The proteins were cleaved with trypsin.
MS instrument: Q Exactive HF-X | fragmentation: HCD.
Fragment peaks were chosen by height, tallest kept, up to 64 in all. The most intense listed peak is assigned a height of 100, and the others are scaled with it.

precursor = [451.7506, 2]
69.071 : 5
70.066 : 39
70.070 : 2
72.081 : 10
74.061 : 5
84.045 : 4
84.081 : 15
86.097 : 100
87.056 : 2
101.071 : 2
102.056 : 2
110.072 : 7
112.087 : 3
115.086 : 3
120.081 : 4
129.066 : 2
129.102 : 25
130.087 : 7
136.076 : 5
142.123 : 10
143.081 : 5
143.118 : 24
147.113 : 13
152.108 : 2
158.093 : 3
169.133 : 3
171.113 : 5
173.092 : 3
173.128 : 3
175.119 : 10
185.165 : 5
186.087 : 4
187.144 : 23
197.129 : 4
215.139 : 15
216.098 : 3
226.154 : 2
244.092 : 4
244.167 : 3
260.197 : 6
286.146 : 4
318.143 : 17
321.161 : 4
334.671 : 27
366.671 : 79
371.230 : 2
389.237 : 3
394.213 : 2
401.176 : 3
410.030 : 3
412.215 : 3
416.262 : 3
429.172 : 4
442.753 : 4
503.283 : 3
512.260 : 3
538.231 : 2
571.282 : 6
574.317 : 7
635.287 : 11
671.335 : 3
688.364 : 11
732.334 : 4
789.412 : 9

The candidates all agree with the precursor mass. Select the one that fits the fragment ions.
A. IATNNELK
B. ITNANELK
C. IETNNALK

B - ITNANELK. Matched b and y ion counts: 5 for A, 8 for B and 3 for C.

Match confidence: confident, 99%
Assignments:
147.11 → y1
260.20 → y2
389.24 → y3
503.28 → y4
574.32 → y5
688.36 → y6
789.41 → y7
215.14 → b2
129.10 → y1-18
130.09 → y1-17
371.23 → y3-18
671.34 → y6-17
197.13 → b2-18
187.14 → a2
401.18 → internal TNAN
429.17 → internal NANE
74.06 → imm. T
84.05 → imm. E-18
84.08 → imm. K-17
86.10 → imm. L/I
87.06 → imm. N
102.06 → imm. E